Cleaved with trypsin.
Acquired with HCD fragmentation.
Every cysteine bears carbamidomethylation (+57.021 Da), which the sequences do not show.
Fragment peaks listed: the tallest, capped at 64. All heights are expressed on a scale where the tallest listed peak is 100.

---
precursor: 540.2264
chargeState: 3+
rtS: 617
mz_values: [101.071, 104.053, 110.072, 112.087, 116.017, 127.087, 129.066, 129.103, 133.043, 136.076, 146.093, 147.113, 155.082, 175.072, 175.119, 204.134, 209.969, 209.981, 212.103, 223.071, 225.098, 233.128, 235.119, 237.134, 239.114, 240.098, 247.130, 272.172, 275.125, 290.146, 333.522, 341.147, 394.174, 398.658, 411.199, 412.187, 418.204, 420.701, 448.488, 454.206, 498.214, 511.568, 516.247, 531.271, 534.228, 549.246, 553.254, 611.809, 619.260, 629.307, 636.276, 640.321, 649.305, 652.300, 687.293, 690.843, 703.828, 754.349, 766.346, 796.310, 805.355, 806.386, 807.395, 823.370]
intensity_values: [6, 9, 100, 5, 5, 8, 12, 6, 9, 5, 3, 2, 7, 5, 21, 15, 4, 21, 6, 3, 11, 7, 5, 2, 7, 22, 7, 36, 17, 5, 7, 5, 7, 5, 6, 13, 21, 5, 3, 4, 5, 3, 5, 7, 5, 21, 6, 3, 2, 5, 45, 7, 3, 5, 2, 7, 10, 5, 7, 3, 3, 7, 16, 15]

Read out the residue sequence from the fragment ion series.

Precursor m/z = 540.2264, charge = 3+, neutral mass = 1617.657 Da.

Start at 19.018 (water plus a proton) and follow the y series from the C-terminus:
y1 175.119: +156.101 = R
y2 290.146: +115.027 = D
y3 418.204: +128.058 = Q
y4 549.246: +131.042 = M
y5 636.276: +87.030 = S
y6 796.310: +160.034 = C(+57.02)
MH+ exceeds the last y ion by 822.35, corresponding to a gap of unknown composition

From the N-terminus, the b series, with one proton (1.007) as its origin:
b2 175.072: +174.065 = maybe S + S
b4 411.199: +236.127 = perhaps H + V (order unknown)
b ion 652.300: +241.101 = a gap of unknown composition
b ion 766.346: +114.046 = N
b ion 823.370: +57.024 = G

Reading, N- to C-terminus: (174.065 Da)(236.127 Da)(241.101 Da)NGCSMQDR (unresolved stretches are given as masses).

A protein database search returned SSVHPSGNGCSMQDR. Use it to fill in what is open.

174.065 = SS (calculated 174.064)
236.127 = VH (calculated 236.127)
241.101 = PSG (calculated 241.106)
The peptide's calculated mass is 1617.662 Da.

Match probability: 99%
Peak labels:
175.119	y1
290.146	y2
418.204	y3
549.246	y4
275.125	y4^2
636.276	y5
796.310	y6
398.658	y6^2
175.072	b2
411.199	b4
652.300	b7
766.346	b8
823.370	b9
412.187	b9^2
805.355	b9-18
534.228	precursor-18^3
235.119	HP internal
237.134	VH internal
101.071	imm. Q
104.053	imm. M
110.072	imm. H
112.087	imm. R-17
133.043	imm. C(cam)